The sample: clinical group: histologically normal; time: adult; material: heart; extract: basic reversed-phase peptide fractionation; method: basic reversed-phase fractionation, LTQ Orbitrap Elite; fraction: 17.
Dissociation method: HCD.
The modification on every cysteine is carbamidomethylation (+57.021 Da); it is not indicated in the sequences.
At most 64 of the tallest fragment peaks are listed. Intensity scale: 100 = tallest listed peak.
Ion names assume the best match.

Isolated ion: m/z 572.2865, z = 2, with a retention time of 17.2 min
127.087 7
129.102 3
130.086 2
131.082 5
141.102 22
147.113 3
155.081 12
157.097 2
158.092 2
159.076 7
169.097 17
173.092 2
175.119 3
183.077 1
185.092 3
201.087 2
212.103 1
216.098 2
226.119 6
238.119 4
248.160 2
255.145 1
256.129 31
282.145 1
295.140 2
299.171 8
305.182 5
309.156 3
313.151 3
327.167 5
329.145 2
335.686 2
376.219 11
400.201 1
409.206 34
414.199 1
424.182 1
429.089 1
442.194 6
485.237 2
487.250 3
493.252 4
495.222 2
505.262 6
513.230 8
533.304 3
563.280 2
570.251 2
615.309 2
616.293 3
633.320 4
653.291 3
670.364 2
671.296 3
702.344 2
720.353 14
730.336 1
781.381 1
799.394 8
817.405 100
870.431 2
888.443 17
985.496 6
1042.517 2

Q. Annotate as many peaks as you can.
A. 127.087 is int GP-CO; 129.102 is y1-H2O; 130.086 is y1-NH3; 131.082 is a2; 141.102 is int PA-CO; 147.113 is y1; 155.081 is int GP; 157.097 is int PS-CO; 159.076 is b2; 169.097 is int PA; 173.092 is int EA-CO; 183.077 is int EA-H2O; 185.092 is int PS; 201.087 is int EA; 216.098 is int SQ; 226.119 is int GPA; 238.119 is b3-H2O; 248.160 is y2; 256.129 is b3; 295.140 is int PSQ-H2O; 299.171 is a4; 305.182 is y3; 309.156 is b4-H2O; 313.151 is int PSQ; 327.167 is b4; 329.145 is int QEA; 376.219 is y4; 400.201 is y8-H2O^2+; 409.206 is y8^2+; 442.194 is int PSQE; 487.250 is y5-H2O; 493.252 is y10^2+; 505.262 is y5; 513.230 is int PSQEA; 563.280 is precursor-H2O^2+; 570.251 is int PSQEAG; 615.309 is y6-H2O; 616.293 is y6-NH3; 633.320 is y6; 702.344 is y7-H2O; 720.353 is y7; 799.394 is y8-H2O; 817.405 is y8; 870.431 is y9-H2O; 888.443 is y9; 985.496 is y10; 1042.517 is y11

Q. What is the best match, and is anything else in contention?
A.
- TGPAPSQEAGTK | 99%